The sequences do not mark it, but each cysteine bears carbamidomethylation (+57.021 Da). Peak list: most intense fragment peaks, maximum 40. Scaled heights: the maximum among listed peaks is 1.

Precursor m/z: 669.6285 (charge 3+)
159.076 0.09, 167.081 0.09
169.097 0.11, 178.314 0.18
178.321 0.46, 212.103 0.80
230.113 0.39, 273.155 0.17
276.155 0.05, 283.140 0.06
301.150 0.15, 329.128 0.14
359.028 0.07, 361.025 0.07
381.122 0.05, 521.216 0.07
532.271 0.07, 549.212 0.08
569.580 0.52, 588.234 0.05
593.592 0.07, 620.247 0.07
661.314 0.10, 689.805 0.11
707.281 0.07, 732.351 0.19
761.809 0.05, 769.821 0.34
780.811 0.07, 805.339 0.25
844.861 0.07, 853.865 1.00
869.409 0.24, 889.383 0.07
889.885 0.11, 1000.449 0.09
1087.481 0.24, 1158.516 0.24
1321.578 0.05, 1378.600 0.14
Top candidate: ASAAPACGYASMHAEQQEK
Est. probability: 99%
Modified residues: only the fixed ones; Precursor error: +0.7 ppm; Intensity explained: 76%; Cleavage: one end was not made by the enzyme; Order not fixed by the main ion series: A1-S2, E18-K19
Interpreted peaks: {"y15++": 853.865, "b3-H2O+": 212.103, "b3+": 230.113, "y13++": 769.821, "y14++": 805.339, "y10+": 1158.516, "y7+": 869.409, "y9+": 1087.481, "y6+": 732.351, "a4+": 273.155, "b4+": 301.150, "y12+": 1378.600, "internal PAC": 329.128, "y16++ isotope": 889.885, "y12++": 689.805, "internal AP": 169.097, "y5+": 661.314, "y8+": 1000.449, "b2+": 159.076, "internal PACGY": 549.212, "y15-H2O++": 844.861, "y16++": 889.383, "internal PACGYA": 620.247, "y4+": 532.271, "b4-H2O+": 283.140, "internal CGY": 381.122, "y11+": 1321.578, "y2+": 276.155}

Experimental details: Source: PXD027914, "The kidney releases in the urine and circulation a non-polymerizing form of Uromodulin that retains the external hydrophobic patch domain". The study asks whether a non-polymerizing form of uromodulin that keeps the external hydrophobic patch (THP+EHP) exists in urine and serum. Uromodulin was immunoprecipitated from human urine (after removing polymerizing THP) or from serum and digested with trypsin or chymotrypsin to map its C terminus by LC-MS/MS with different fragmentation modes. Recorded for this sample: organism: Homo sapiens; method: Orbitrap Fusion Lumos, trypsin digest, EThcD. Proteolytic enzyme: trypsin. Fragment ions were generated by HCD.